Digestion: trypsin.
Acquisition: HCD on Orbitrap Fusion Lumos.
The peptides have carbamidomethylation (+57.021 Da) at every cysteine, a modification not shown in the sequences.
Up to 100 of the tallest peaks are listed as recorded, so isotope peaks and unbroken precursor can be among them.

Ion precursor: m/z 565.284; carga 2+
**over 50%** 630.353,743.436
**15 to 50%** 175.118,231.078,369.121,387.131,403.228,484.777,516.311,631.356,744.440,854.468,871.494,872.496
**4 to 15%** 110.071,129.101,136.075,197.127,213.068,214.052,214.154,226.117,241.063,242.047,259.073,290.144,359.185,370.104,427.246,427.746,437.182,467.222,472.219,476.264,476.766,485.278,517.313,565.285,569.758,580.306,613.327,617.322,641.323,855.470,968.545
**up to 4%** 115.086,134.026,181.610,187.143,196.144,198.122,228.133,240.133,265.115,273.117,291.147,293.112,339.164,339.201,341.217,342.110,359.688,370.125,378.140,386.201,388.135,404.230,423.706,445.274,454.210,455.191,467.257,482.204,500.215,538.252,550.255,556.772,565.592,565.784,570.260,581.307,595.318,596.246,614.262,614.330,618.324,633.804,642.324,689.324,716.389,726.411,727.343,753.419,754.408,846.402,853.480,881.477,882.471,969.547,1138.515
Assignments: -
Top hit: none found
Precursor neutral mass: 1128.553 Da